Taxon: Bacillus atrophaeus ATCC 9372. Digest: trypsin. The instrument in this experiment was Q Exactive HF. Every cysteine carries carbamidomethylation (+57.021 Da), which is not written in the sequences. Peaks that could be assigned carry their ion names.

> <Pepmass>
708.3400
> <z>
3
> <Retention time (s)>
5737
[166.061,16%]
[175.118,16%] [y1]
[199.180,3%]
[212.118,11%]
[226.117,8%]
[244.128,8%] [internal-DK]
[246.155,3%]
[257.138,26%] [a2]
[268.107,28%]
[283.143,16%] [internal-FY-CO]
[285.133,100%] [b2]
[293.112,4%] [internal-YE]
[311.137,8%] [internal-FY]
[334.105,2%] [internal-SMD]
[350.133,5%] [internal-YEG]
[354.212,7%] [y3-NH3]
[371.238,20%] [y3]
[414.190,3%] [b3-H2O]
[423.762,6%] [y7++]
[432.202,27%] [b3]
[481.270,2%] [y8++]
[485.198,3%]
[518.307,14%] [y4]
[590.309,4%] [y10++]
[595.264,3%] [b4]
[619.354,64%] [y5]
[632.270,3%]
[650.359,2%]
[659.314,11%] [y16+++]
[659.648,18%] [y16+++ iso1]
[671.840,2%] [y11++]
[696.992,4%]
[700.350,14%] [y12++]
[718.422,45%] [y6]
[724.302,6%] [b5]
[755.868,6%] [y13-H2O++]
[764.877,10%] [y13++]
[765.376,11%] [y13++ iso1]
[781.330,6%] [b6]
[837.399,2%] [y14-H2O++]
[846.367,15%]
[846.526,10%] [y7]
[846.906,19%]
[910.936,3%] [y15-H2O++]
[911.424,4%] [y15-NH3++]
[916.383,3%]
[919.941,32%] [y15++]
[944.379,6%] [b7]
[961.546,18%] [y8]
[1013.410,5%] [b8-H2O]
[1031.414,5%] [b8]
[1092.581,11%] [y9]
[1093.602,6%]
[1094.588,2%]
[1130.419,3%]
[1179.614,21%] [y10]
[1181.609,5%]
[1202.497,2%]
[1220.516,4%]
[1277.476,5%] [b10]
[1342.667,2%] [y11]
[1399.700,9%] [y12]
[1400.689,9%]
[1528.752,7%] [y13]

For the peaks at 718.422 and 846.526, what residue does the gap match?
A residue mass of 128.095, that of lysine (K), matches the observed gap of 128.104.

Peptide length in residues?
Residue count: 17.

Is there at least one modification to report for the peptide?
None.

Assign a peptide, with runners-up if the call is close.
FHFYEGYSMDKVTFPVR, 99%